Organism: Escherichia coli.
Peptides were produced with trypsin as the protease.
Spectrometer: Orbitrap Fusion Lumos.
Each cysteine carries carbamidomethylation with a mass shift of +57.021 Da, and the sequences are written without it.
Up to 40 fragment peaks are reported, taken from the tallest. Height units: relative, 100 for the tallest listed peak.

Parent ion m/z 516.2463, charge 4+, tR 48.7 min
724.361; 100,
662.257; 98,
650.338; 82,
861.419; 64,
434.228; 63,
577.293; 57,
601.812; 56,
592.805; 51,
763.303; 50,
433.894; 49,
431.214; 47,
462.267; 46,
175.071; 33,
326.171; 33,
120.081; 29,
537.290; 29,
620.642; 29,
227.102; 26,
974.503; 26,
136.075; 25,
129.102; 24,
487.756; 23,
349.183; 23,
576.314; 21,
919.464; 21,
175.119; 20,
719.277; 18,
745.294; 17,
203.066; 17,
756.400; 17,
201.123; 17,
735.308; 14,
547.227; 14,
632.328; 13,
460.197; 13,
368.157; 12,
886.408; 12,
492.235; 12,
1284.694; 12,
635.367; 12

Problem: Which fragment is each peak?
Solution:
| m/z | ion |
|---|---|
| 120.081 | imm F |
| 175.071 | a2 |
| 175.119 | y1 |
| 201.123 | internal-IS |
| 203.066 | b2 |
| 227.102 | internal-PE |
| 326.171 | internal-PEV |
| 349.183 | y3 |
| 431.214 | y7 2+ |
| 433.894 | y11 3+ |
| 434.228 | y11 3+ isotope |
| 460.197 | internal-MRGD |
| 462.267 | y4 |
| 487.756 | y8 2+ |
| 537.290 | y9 2+ |
| 547.227 | b5 |
| 576.314 | internal-PEVLH |
| 577.293 | y5 |
| 592.805 | y10-H2O 2+ |
| 601.812 | y10 2+ |
| 620.642 | y16 3+ |
| 650.338 | y11 2+ |
| 662.257 | b6 |
| 724.361 | y6 |
| 735.308 | a7 |
| 745.294 | b7-H2O |
| 763.303 | b7 |
| 861.419 | y7 |
| 974.503 | y8 |

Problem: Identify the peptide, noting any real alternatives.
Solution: {"DSMRGDTPEVLHFDISSR": 0.99}

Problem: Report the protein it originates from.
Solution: Anti-sigma-E factor RseA (rseA, P0AFX7), residues 41 to 58.

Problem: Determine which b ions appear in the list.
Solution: b2, b5, b6 and b7.

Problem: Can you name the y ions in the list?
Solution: y1, y3, y4, y5, y6, y7, y8, y9, y10, y11 and y16.

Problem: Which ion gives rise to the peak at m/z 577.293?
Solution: m/z 577.293 corresponds to y5, i.e. the last 5 residues (DISSR), charge 1+.